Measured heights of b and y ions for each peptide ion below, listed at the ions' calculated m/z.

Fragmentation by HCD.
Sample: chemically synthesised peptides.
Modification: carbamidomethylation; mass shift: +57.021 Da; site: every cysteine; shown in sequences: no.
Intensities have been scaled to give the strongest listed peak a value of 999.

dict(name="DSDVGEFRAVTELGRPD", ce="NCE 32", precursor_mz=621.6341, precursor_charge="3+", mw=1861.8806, mass=[723.870, 318.093, 773.405, 830.918, 630.838, 557.304, 787.394, 231.098, 203.066, 444.220, 695.360, 686.347, 886.463, 417.162, 957.500, 977.432, 134.045, 1076.501], h=[999, 280, 270, 250, 200, 130, 110, 100, 90, 90, 80, 50, 30, 20, 20, 20, 10, 10], annotation=["y13++", "b3", "y14++", "y15++", "y11++", "y5", "y7", "y2", "b2", "y4", "y12++", "y6", "y8", "b4", "y9", "b9", "y1", "b10"])

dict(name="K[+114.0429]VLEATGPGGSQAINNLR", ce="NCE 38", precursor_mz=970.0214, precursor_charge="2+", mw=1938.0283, mass=[1183.618, 1126.596, 1284.666, 1355.703, 1597.829, 1484.745, 175.119, 516.289, 455.298, 700.410, 972.522, 342.214, 1029.544, 828.469, 915.501, 402.246, 629.373, 288.203, 563.802, 584.340, 655.377, 1696.898, 769.402, 756.425], h=[999, 749, 739, 689, 430, 410, 240, 230, 220, 170, 170, 140, 130, 110, 100, 90, 90, 80, 70, 60, 60, 50, 30, 20], annotation=["y12", "y11", "y13", "y14", "y16", "y15", "y1", "y4", "b3", "y6", "y9", "b2", "y10", "y7", "y8", "y3", "y5", "y2", "y11++", "b4", "b5", "y17", "b15++", "b6"])

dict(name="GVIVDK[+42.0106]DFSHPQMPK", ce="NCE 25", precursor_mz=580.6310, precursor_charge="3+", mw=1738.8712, mass=[735.856, 686.322, 792.398, 270.181, 628.808, 157.097, 600.317, 244.166, 543.755, 824.408, 1086.504, 369.250, 971.477, 375.206, 486.242, 737.376, 1371.636], h=[999, 739, 569, 130, 110, 90, 90, 60, 30, 30, 30, 20, 20, 10, 10, 10, 10], annotation=["y12++", "y11++", "y13++", "b3", "y10++", "b2", "y5", "y2", "y9++", "y7", "y9", "b4", "y8", "y3", "y8++", "y6", "y11"])